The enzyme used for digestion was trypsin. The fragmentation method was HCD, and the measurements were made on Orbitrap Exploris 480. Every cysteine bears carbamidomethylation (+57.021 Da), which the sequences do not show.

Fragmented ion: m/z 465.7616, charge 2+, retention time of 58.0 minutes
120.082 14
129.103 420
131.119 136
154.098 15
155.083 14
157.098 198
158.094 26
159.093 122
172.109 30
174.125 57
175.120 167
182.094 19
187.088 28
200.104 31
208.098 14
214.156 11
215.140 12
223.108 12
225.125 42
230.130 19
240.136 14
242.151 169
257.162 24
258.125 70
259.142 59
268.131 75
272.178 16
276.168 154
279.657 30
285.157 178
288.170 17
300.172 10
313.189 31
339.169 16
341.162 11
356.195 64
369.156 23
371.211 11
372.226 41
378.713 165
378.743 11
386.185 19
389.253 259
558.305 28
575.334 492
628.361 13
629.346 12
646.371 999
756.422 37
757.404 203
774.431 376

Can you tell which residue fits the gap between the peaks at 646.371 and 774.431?
Measured gap 128.060 versus residue mass 128.059: a match to glutamine (Q).

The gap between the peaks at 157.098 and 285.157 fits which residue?
The interval measures 128.059 and matches glutamine (Q), residue mass 128.059.

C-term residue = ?
R (arginine).

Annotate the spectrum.
175.12 -> y(1), 276.17 -> y(2), 389.25 -> y(3), 575.33 -> y(4), 288.17 -> y(4)^2, 646.37 -> y(5), 774.43 -> y(6), 157.10 -> b(1), 285.16 -> b(2), 356.20 -> b(3), 158.09 -> y(1)-NH3, 259.14 -> y(2)-NH3, 372.23 -> y(3)-NH3, 558.31 -> y(4)-NH3, 279.66 -> y(4)-NH3^2, 628.36 -> y(5)-H2O, 629.35 -> y(5)-NH3, 756.42 -> y(6)-H2O, 757.40 -> y(6)-NH3, 378.71 -> y(6)-H2O^2, 268.13 -> b(2)-NH3, 339.17 -> b(3)-NH3, 129.10 -> a(1), 257.16 -> a(2), 172.11 -> int(QA-CO), 200.10 -> int(QA), 215.14 -> int(LT), 230.13 -> int(AW-CO), 258.13 -> int(AW), 272.18 -> int(WL-CO), 300.17 -> int(WL), 371.21 -> int(AWL), 386.19 -> int(QAW), 159.09 -> imm(W)

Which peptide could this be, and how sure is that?
[+43.0058]-LQAWLTR (85%); else something else (15%)

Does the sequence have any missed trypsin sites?
No, none.